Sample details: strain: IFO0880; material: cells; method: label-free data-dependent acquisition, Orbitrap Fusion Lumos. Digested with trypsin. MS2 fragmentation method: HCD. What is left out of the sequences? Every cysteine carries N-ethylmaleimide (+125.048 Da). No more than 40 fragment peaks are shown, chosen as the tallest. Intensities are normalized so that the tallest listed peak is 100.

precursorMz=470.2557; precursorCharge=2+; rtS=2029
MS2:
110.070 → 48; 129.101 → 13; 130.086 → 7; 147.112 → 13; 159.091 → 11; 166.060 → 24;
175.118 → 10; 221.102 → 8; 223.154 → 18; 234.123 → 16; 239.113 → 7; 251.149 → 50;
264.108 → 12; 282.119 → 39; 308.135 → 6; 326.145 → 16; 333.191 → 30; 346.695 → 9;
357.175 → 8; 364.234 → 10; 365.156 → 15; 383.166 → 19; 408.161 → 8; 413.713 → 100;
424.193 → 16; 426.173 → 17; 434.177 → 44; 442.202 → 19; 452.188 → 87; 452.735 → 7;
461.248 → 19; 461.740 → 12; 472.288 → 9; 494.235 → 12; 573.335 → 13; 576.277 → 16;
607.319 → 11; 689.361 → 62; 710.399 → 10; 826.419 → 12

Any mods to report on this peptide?
No, none to report.

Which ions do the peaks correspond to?
147.11 -> y1+ +K, 333.19 -> y2+ +W, 576.28 -> y4+ +NE, 689.36 -> y5+ +I, 826.42 -> y6+ +H, 413.71 -> y6++, 251.15 -> b2+ +IH, 364.23 -> b3+ +I, 607.32 -> b5+ +NE, 129.10 -> y1-H2O+, 130.09 -> y1-NH3+, 223.15 -> a2+, 461.25 -> p-H2O++, 461.74 -> p-NH3++, 357.18 -> internal-INE, 494.24 -> internal-HINE, 110.07 -> immonium H, 159.09 -> immonium W

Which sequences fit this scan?
IHINEWK (0.99)

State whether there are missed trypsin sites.
The peptide contains none.

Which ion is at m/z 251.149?
m/z 251.149 represents b2+, namely the first 2 residues (IH), charge 1+.

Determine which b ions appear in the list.
b2, b3 and b5.

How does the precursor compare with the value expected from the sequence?
Taking 470.2560 as the calculated m/z, the error equals -0.6 ppm.